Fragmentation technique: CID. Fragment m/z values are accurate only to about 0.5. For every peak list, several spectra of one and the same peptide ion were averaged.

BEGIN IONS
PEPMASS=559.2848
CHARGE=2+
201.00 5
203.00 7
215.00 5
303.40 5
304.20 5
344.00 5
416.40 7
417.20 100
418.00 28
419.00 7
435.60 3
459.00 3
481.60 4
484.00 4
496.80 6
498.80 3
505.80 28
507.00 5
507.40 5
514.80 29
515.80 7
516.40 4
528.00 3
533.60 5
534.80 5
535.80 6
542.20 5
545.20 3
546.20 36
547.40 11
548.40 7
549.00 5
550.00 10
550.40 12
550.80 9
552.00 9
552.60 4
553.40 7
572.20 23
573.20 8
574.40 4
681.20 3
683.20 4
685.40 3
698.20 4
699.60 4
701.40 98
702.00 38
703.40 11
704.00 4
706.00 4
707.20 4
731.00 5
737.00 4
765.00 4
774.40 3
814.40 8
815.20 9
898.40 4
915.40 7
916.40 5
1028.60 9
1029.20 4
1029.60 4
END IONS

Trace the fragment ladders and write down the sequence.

The neutral mass calculated from the precursor m/z 559.2848 and charge 2+ is 1116.555 Da.

The y ladder begins at 19.018 (water plus a proton) and is read from the C-terminus:
y2 203.00: +183.98 = a gap, perhaps A + L/I, or P + S
y3 304.20: +101.20 = T
y4 417.20: +113.00 = L/I
y5 546.20: +129.00 = E
y7 774.40: +228.20 = a gap, perhaps D + L/I, or E + V, or M + P, or N + N
MH+ - last y ion: 343.16 = a gap that this step does not resolve

Series: b; read from: N-terminus; start: a proton (1.007):
b? 344.00: +342.99 = a gap that this step does not resolve
b? 459.00: +115.00 = D
b? 572.20: +113.20 = L/I
b? 701.40: +129.20 = E
b? 814.40: +113.00 = L/I
b? 915.40: +101.00 = T
b? 1028.60: +113.20 = L/I
Going from the last b ion to the whole peptide (MH+ minus water): 70.95 = A

Putting the steps together: <gap 342.99>DLELTLA. This is not a full sequence. Mass does not tell L from I, so L stands for either.

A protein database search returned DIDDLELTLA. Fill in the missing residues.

DID weighs 343.138, for the gap of 342.99.
The whole peptide comes to 1116.555 Da, against 1116.555 measured.

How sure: 0.99
Interpreted peaks: 201.00 a2; 203.00 y2; 304.20 y3; 344.00 b3; 417.20 y4; 459.00 b4; 546.20 y5; 550.40 prec-18^2+; 572.20 b5; 573.20 b5 isotope; 683.20 b6-18; 701.40 b6; 774.40 y7; 814.40 b7; 915.40 b8; 916.40 b8 isotope; 1028.60 b9